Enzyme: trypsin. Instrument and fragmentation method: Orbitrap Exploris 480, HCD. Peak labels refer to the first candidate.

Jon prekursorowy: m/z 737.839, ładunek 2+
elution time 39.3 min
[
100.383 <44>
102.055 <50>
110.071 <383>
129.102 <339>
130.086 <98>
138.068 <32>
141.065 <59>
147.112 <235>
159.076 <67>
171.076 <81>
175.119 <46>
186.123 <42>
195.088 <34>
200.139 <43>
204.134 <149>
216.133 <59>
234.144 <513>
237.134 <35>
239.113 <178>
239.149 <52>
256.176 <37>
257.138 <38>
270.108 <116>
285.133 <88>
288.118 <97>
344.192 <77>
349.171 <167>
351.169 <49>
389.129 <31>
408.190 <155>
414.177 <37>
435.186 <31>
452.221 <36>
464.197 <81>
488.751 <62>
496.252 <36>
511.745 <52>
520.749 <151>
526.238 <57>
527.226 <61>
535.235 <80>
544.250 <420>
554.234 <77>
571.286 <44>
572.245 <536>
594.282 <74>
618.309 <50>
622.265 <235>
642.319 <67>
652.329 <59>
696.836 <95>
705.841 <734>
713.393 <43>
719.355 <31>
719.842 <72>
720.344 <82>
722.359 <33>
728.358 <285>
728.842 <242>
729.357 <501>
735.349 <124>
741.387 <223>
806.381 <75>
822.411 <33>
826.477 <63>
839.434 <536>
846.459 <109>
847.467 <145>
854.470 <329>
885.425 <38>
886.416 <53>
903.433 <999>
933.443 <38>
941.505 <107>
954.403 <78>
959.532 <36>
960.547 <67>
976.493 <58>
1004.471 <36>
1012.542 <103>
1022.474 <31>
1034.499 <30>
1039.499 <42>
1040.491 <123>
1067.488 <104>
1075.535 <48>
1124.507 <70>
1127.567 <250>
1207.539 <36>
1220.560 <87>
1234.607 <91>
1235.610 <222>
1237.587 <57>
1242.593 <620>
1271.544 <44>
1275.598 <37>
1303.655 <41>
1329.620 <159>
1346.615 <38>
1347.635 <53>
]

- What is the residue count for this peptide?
  14 residues long.

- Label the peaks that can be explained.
  147.11: y1 +K
204.13: y2 +G
351.17: y3 +M[Oxidation]
408.19: y4 +G
806.38: y8
903.43: y9 +P
452.22: y9(2+)
1040.49: y10 +H
520.75: y10(2+)
594.28: y11(2+) +F
159.08: b2 +GT
288.12: b3 +E
435.19: b4 +F
572.25: b5 +H
954.40: b9
1067.49: b10 +I
1124.51: b11 +G
1271.54: b12 +M[Oxidation]
129.10: y1-H2O
130.09: y1-NH3
186.12: y2-H2O
344.19: y4-CH4SO
839.43: y9-CH4SO
976.49: y10-CH4SO
488.75: y10-CH4SO(2+)
141.07: b2-H2O
270.11: b3-H2O
554.23: b5-H2O
1207.54: b12-CH4SO
544.25: a5
1039.50: a10
705.84: p-CH4SO(2+)
414.18: internal-EFH
496.25: internal-PGNNI
102.06: imm E
110.07: imm H

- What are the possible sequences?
  GTEFHPGNNIGM[Oxidation]GK - confident
Looks chimeric with: VRGEEAVISADDSK, 2+, precursor 738.37. Ions: y2 234.14, b2 256.18, y3 349.17, y4 464.20, y5 535.24, b5 571.29, y6 622.27, b6 642.32, y7 735.35, b7 741.39, b8 854.47, b9 941.51, b10 1012.54, y10 1034.50, b11 1127.57, y12 1220.56, b12 1242.59, b13 1329.62